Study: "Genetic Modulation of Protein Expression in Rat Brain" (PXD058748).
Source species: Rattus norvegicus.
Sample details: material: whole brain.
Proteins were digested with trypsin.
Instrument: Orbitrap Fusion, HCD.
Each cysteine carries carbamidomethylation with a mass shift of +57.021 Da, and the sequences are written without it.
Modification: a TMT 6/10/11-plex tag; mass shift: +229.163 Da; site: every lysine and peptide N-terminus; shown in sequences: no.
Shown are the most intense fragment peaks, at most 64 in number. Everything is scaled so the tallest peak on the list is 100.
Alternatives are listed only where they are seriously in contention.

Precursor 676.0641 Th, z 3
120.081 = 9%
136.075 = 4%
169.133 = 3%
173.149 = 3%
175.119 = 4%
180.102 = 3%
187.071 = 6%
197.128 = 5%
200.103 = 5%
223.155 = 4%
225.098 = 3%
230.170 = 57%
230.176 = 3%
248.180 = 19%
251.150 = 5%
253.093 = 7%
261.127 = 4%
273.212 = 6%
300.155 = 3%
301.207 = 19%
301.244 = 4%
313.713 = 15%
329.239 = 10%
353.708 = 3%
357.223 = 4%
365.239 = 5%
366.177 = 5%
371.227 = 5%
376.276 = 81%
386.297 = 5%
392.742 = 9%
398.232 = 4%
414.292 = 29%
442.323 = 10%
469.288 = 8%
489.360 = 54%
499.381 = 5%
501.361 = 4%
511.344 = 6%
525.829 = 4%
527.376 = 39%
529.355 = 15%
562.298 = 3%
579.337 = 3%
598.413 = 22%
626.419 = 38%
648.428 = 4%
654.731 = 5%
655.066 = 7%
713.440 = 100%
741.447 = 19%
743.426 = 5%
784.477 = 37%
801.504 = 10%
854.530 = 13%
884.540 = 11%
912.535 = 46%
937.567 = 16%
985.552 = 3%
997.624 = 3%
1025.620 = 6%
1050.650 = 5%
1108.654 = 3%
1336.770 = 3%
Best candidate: ALLADAQIM[Oxidation]LDHLK
How sure: 99%
Close rivals: n/a
Mods: oxidation on M9; Calculated mass: 2025.1698 Da; Error: +0.3 ppm; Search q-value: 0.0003; Protein's organism: Rattus norvegicus; Order not fixed by the main ion series: none
Ions assigned:
187.071 → AD internal
200.103 → AQ internal
223.155 → HL-CO internal
225.098 → DH-CO internal
230.170 → tag ion
251.150 → HL internal
253.093 → DH internal
261.127 → IM[Oxidation] internal
273.212 → a(1)
300.155 → LAD internal
301.207 → b(1)
313.713 → y(3)^2+
366.177 → LDH internal
371.227 → y(4)^2+
376.276 → y(1)
386.297 → a(2)
414.292 → b(2)
489.360 → y(2)
499.381 → a(3)
527.376 → b(3)
598.413 → b(4)
626.419 → y(3)
654.731 → precursor-CH4SO^3+
655.066 → precursor-CH4SO^3+ isotope
713.440 → b(5)
741.447 → y(4)
784.477 → b(6)
854.530 → y(5)
884.540 → a(7)
912.535 → b(7)
937.567 → y(6)-CH4SO
997.624 → a(8)
1025.620 → b(8)
1050.650 → y(7)-CH4SO
1108.654 → b(9)-CH4SO
1336.770 → b(11)-CH4SO